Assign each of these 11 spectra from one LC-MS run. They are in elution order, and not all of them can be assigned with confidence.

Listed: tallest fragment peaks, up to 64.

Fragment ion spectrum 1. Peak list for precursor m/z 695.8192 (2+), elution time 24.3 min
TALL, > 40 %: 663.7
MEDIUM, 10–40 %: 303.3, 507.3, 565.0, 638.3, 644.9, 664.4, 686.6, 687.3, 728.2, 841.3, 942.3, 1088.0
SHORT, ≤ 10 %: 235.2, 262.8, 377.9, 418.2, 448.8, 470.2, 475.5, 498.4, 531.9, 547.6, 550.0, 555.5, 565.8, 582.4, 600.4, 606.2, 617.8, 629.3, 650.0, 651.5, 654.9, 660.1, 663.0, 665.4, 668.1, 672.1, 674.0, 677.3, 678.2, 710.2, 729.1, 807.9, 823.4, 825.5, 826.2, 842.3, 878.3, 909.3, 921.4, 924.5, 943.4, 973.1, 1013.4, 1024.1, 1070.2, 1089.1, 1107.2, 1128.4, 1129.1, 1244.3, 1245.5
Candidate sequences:
  DFDATLYM(+15.99)DRK | 99%
Peak assignments: b2 262.8; y2 303.3; b3 377.9; y3 418.2; y8(2+) 507.3; b5 550.0; y4 or y9(2+) 565.0; y10(2+) 638.3; b6 663.0; prec-H2O(2+) 686.6; y5-H2O 710.2; y5 728.2; y5 isotope 729.1; y6-H2O 823.4; b7 826.2; y6 841.3; y6 isotope 842.3; y7 942.3; y7 isotope 943.4; y8 1013.4; b9-H2O 1070.2; b9 1088.0; b9 isotope 1089.1; y9 1128.4; b10 1244.3

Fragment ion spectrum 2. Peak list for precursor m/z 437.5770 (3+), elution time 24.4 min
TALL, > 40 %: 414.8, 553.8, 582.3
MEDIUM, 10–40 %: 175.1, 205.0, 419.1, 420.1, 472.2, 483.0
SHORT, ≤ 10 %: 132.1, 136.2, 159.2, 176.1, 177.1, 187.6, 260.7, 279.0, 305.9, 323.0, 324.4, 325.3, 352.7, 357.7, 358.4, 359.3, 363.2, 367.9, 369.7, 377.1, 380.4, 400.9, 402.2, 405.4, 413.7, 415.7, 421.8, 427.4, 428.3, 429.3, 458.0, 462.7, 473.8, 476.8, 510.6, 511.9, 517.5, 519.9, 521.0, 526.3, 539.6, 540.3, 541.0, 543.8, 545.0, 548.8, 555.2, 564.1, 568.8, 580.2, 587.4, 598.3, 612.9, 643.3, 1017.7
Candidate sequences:
  FGYDGKGQVVLK | 99%
Peak assignments: immonium Y 136.2; a2 177.1; b2 205.0; b7(2+) 363.2; b3 367.9; y8(2+) 414.8; b8-NH3(2+) 419.1; y9(2+) 472.2; b4 483.0; b10(2+) 526.3; y10(2+) 553.8; y11(2+) 582.3; y6 643.3

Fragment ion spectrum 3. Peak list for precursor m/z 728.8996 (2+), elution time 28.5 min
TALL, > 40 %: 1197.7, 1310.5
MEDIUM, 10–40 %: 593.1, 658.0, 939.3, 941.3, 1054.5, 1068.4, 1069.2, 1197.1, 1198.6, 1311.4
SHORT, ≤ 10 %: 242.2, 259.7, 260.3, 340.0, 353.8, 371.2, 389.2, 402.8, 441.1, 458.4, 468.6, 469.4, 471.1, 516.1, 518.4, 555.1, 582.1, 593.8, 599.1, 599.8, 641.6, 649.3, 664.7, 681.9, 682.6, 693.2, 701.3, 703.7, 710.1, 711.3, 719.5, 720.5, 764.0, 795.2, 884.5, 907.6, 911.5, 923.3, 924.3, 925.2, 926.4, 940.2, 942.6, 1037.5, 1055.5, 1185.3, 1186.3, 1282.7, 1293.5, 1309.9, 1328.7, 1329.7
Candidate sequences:
  AAEMLGRPIEELK | 99%
Peak assignments: y2 260.3; y3-H2O 371.2; y3 389.2; b5 516.1; b6-H2O 555.1; y10(2+) 593.1; y11(2+) 658.0; y12(2+) 693.2; a7 701.3; y7 884.5; b9 939.3; b9 isotope 940.2; y8 941.3; y9-NH3 1037.5; y9 1054.5; b10 1068.4; b10 isotope 1069.2; b11 1197.7; b11 isotope 1198.6; b12-NH3 1293.5; b12 1310.5; b12 isotope 1311.4

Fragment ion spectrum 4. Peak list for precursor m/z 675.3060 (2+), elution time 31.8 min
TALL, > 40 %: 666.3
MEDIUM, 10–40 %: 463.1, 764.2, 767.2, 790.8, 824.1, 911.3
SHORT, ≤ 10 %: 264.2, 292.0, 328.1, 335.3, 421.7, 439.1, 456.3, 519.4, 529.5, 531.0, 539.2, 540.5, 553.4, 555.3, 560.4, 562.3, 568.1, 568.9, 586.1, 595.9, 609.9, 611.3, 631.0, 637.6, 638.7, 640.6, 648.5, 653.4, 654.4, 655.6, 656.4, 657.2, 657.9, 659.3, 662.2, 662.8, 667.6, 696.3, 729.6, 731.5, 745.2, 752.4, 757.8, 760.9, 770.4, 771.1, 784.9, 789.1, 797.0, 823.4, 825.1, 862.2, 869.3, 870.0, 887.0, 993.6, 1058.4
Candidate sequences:
  QYFFSDVQC(+57.02)R | 99%
Peak assignments: b2 292.0; b3 439.1; y3 463.1; y4 562.3; b4-H2O 568.1; prec-H2O(2+) 666.3; y6 764.2; b7-H2O 869.3; y7 911.3; y8 1058.4

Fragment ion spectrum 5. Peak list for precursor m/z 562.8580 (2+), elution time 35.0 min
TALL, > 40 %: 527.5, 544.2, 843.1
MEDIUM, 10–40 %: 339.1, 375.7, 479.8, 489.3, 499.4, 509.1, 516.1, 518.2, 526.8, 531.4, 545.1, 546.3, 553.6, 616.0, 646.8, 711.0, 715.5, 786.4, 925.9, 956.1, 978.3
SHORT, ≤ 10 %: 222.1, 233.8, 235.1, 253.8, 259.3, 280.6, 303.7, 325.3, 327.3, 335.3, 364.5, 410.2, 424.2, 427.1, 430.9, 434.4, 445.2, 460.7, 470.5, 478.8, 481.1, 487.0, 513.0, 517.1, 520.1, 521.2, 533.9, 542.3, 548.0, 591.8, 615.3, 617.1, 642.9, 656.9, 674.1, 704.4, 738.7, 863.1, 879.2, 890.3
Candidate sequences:
  APIGAVLTGVVK | 99%
Peak assignments: b4 339.1; y10(2+) 478.8; b6 509.1; y11(2+) 527.5; prec-H2O(2+) 553.6; y6 616.0; y6 isotope 617.1; y7 715.5; y8 786.4; y9 843.1; b10 879.2; b11 978.3

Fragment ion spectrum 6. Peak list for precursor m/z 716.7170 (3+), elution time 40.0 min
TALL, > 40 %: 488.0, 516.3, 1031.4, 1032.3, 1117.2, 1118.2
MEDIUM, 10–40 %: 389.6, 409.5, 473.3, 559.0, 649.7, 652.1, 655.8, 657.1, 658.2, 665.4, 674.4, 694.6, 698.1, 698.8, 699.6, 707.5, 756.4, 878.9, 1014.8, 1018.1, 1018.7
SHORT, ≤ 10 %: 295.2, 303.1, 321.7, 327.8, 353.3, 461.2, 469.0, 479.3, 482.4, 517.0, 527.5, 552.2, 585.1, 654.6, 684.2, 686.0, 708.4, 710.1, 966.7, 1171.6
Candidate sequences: unknown

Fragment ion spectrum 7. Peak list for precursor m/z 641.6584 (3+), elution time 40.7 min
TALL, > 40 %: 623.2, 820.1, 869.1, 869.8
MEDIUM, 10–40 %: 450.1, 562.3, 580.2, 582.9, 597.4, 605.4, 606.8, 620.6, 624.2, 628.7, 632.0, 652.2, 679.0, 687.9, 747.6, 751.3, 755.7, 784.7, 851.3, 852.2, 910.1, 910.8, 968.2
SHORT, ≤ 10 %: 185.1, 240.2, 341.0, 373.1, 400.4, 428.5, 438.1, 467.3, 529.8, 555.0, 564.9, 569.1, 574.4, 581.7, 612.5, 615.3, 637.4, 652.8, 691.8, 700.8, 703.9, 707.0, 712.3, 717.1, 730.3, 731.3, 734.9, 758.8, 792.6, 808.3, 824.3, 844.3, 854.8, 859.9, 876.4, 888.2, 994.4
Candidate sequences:
  ALVEVDGDMEKAVDYLR | 85%
Peak assignments: b2 185.1; b8(2+) 400.4; y15(3+) 580.2; y10(2+) 620.6; y13(2+) 755.7; y14(2+) 820.1; y15(2+) 869.8

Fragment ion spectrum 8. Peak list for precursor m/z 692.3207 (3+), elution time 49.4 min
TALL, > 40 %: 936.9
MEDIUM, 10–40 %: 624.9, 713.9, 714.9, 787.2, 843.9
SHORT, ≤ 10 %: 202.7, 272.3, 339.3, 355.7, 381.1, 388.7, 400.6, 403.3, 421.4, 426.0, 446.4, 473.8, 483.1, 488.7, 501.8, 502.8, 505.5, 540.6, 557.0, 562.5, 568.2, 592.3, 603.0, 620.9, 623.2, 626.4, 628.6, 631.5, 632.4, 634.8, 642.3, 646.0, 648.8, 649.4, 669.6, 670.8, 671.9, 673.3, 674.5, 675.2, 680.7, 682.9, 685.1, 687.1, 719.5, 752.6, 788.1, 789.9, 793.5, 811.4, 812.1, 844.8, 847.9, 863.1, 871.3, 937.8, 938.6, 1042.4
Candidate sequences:
  AMWLFYEHPESDFFGAK | 90%
Peak assignments: y15(3+) 624.9; b5 649.4; y12(2+) 713.9; y13(2+) 787.2; y14(2+) 843.9; y15(2+) 936.9

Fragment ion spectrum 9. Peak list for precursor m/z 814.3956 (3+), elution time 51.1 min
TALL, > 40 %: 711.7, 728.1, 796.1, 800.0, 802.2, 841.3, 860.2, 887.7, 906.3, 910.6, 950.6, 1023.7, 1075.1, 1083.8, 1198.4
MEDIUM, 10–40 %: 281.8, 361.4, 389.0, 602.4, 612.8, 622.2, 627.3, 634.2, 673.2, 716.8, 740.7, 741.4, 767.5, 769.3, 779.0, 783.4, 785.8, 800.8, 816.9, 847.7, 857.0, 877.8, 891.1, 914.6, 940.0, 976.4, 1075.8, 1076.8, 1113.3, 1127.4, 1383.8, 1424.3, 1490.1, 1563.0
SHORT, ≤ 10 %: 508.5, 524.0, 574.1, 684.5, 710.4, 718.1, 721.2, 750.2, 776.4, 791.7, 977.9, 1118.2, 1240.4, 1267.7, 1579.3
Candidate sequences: unknown

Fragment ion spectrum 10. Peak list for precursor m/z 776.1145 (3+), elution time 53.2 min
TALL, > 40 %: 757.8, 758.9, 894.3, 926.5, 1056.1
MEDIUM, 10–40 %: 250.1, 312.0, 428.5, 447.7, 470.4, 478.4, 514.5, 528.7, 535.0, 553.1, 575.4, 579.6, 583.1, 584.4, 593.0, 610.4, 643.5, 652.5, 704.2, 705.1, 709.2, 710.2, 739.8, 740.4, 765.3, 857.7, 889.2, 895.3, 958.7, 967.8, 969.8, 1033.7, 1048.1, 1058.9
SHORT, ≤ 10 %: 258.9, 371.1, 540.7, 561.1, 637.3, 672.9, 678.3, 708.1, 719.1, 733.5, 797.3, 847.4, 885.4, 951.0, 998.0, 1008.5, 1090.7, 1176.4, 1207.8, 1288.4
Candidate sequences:
  TLPYPGFATDLQQPLTPLLLK | 90%
Peak assignments: b3 312.0; b13-H2O(2+) 708.1; y13(2+) 740.4; b14(2+) 765.3; y7 797.3; b8 847.4; y8 894.3; y8 isotope 895.3; y17(2+) 926.5; y18(2+) 1008.5; b20(2+) 1090.7; b11 1176.4

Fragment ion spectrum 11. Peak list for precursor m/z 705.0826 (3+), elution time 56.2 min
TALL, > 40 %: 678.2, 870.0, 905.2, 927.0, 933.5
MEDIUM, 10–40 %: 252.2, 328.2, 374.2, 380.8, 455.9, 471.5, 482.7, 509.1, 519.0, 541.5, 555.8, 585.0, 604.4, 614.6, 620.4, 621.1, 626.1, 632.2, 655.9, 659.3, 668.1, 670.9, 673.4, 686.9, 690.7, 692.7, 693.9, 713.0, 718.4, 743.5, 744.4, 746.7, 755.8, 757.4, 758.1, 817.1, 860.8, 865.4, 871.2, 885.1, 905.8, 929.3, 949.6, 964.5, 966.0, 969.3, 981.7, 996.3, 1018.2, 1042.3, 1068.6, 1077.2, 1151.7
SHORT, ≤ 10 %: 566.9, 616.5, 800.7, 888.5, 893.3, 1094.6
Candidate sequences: not identified

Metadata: The sample derives from Trichococcus patagoniensis. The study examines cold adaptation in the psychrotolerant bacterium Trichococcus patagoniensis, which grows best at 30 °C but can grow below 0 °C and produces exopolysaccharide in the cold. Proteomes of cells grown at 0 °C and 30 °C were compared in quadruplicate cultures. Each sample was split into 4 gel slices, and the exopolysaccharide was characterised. Conditions of this sample: strain: DSM 18806T; material: cells; treatment: growth at 30 °C; extract: French press lysate, in-gel tryptic digest; fraction: gel slice b. Proteins were subjected to digestion with trypsin. MS instrument: LTQ Orbitrap | fragmentation: CID. Fragment masses are of low resolution, good to about 0.5 m/z.